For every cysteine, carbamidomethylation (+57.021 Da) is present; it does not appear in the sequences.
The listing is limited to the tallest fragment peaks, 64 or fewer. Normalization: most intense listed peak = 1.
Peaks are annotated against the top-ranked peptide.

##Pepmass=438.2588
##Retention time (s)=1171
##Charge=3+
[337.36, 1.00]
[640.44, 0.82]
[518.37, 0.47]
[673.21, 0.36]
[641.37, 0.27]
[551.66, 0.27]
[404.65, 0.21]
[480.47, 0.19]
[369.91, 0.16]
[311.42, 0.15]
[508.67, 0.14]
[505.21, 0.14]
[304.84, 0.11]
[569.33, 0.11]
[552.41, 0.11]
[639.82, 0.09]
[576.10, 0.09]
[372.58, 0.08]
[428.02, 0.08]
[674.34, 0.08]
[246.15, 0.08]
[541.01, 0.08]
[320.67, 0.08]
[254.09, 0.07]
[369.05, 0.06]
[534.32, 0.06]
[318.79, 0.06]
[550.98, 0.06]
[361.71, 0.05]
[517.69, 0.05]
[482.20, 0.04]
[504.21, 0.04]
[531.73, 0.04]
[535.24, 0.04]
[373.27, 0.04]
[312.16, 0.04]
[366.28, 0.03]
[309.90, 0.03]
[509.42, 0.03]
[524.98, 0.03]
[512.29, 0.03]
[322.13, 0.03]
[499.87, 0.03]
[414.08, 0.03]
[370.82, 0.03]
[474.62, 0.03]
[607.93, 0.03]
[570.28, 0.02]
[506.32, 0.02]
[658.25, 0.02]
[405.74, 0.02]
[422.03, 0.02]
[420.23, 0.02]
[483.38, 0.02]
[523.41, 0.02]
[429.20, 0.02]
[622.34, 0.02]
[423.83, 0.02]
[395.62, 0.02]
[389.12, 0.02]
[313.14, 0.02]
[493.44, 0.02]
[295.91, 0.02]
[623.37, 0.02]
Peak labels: y2 (246.15), y5 (505.21), y6 (576.10), y7 (673.21), y7^2 (337.36), y8^2 (372.58), b4 (482.20), b5 (569.33), b6 (640.44), b8^2 (404.65), y5 isotope (506.32), b5 isotope (570.28), b6 isotope (641.37), y7 isotope (674.34)
Sequences that fit:
* RVLLSAPAGSDVK (99%)
PTMs: none | Elemental formula: C57H101N17O18 | Mass error: +2.7 ppm | Bond coverage: 6 of 12 | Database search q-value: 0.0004 | Protein: Glyceraldehyde-3-phosphate dehydrogenase (C8U37_105161, A0A2T5IN64) | Location: 116-128

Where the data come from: Source organism: Trichococcus patagoniensis. Sample conditions: strain: DSM 18806T; material: cells; treatment: growth at 0 °C; extract: French press lysate, in-gel tryptic digest; fraction: gel slice c. Digest: trypsin. Spectra from LTQ Orbitrap, fragmentation method CID. Low-resolution MS/MS; allow 0.5 m/z on fragment masses.